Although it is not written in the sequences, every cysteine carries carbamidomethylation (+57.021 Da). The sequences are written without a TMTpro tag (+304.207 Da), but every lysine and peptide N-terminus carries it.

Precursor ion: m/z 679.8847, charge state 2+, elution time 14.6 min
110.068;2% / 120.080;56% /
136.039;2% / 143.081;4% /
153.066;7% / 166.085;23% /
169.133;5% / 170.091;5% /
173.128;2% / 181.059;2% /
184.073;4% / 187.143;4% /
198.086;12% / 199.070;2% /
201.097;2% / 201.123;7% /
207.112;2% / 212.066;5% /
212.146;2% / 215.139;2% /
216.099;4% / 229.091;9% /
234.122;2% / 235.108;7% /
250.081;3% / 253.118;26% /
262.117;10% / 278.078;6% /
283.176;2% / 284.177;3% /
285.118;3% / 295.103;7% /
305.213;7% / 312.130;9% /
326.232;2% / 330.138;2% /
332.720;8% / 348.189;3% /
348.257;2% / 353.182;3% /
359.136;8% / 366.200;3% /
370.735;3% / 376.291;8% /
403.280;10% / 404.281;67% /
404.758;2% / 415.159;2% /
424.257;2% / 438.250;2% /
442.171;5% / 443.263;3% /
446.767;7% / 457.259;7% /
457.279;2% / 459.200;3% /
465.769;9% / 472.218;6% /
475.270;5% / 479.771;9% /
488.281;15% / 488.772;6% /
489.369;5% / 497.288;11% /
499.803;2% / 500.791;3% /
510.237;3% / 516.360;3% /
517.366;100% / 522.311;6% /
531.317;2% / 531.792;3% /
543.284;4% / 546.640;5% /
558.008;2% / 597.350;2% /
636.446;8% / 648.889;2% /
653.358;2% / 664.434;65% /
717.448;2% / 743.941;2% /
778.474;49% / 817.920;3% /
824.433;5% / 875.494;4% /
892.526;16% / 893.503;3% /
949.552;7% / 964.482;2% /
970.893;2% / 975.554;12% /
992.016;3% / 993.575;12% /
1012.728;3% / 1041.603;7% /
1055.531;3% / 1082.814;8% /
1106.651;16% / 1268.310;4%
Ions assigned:
120.08 Imm-F
166.09 y1+
173.13 internal LS-CO
187.14 internal TL-CO
198.09 internal NT-H2O
201.10 internal NN-CO
201.12 internal LS
215.14 internal TL
216.10 internal NT
229.09 internal NN
234.12 internal FN-CO
235.11 y2-H2O+
253.12 y2+
262.12 internal FN
305.21 whole tag
312.13 internal NNT-H2O
330.14 internal NNT
348.19 y3-H2O+
366.20 y3+
376.29 a1+
404.28 b1+
489.37 a2+
517.37 b2+
636.45 a3+
664.43 b3+
778.47 b4+
875.49 b5-NH3+
892.53 b5+
975.55 b6-H2O+
993.58 b6+
1106.65 b7+
Plausible peptides:
  VLFNNTLSF [0.99]
PTMs: only the fixed ones
Chemical formula: C58[13C]7H100N12[15N]2O17
Calculated monoisotopic mass: 1357.7566 Da
Intensity explained: 65%
Bond coverage: 8 of 8
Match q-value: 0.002
Protein match: Histamine N-methyltransferase (HNMT, P50135)
Species: Homo sapiens
Precursor neutral mass: 1357.755 Da
Cleavage: one end was not made by the enzyme

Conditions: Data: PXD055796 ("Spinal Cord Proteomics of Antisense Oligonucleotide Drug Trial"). Species: Homo sapiens. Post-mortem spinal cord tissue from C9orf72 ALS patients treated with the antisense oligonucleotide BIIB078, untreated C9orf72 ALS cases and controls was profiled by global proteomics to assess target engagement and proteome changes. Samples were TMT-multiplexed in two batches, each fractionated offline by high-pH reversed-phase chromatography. Experimental condition: run type: fraction series; material: spinal cord tissue; extract: high-pH reversed-phase peptide fraction; fraction: 24. The protein sample was treated with trypsin for digestion. Which instrument and fragmentation? Orbitrap Astral and HCD.